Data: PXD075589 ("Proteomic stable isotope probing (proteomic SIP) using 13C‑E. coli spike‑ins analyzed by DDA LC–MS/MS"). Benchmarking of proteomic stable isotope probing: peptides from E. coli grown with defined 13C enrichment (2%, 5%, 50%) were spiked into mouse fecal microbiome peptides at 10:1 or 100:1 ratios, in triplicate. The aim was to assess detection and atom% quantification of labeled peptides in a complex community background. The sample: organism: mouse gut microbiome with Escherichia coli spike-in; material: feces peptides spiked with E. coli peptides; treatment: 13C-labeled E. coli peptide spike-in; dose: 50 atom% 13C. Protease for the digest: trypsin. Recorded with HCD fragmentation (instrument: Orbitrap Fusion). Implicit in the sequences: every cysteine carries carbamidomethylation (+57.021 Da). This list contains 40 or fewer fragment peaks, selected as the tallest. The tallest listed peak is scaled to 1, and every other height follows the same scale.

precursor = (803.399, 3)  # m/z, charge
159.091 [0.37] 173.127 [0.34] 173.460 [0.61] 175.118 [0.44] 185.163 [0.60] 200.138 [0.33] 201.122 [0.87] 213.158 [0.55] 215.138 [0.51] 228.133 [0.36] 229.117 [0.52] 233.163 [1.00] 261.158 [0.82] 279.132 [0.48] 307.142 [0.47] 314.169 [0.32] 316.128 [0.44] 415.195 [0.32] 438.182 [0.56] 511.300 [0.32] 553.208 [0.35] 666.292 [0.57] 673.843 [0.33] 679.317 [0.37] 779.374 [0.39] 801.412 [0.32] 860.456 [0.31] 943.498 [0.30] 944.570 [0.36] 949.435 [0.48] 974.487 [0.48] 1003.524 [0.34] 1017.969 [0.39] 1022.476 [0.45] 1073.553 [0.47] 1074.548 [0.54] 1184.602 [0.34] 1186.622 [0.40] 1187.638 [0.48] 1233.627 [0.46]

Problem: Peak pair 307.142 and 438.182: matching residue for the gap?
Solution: The residue matching the gap of 131.040 is methionine (M), residue mass 131.040.

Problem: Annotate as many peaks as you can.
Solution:
| m/z | ion |
|---|---|
| 307.142 | y2 +CK |
| 438.182 | y3 +M |
| 553.208 | y4 +D |
| 666.292 | y5 +L |
| 779.374 | y6 +L |
| 1022.476 | y8 +GW |
| 949.435 | y16(2+) |
| 1017.969 | y17(2+) +H |
| 261.158 | b2 +FI |
| 511.300 | b4 +IH |
| 943.498 | b8 |
| 233.163 | a2 |
| 159.091 | Imm-W |

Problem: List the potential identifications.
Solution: FIIHGFIDKGEEGWLLDMCK (confident, 99%)

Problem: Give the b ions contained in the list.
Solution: b2, b4 and b8.

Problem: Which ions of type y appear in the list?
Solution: y2, y3, y4, y5, y6, y8, y16 and y17.

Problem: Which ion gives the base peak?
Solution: Ion a2 is the peak at m/z 233.163: the first 2 residues (FI), charge 1+, minus CO.

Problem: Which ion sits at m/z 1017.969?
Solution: m/z: 1017.969 | Ion: y17(2+) | Description: the last 17 residues (HGFIDKGEEGWLLDMCK), charge 2+